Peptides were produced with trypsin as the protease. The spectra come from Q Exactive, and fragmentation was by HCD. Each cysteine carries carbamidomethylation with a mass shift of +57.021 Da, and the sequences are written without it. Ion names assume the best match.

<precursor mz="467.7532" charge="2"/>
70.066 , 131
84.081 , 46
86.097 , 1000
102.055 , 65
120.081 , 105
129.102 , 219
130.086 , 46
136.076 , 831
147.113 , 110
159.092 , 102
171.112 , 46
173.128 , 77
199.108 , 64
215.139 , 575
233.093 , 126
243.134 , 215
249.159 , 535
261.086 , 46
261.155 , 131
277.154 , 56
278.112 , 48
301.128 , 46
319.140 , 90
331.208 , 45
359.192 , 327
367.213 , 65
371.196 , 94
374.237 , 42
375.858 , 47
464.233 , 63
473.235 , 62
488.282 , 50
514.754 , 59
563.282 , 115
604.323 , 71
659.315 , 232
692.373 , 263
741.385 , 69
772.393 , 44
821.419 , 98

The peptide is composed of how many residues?
8 residues.

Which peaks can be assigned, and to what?
147.113 [y1 +K] | 261.155 [y2 +N] | 374.237 [y3 +L] | 488.282 [y4 +N] | 692.373 [y6 +GF] | 821.419 [y7 +E] | 243.134 [b2 +LE] | 129.102 [y1-H2O] | 130.086 [y1-NH3] | 215.139 [a2] | 319.140 [internal-GFN] | 84.081 [imm(K-NH3)] | 86.097 [imm(L/I)] | 102.055 [imm(E)] | 120.081 [imm(F)]

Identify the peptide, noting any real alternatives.
LEGFNLNK, probability 99%

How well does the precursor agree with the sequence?
With a calculated m/z of 467.7533, the error comes to -0.1 ppm.

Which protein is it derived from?
Enoyl-[acyl-carrier-protein] reductase, mitochondrial (PSYICH_LOCUS12190, A0A9P0D8H7), residues 261 to 268.

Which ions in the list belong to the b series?
b2.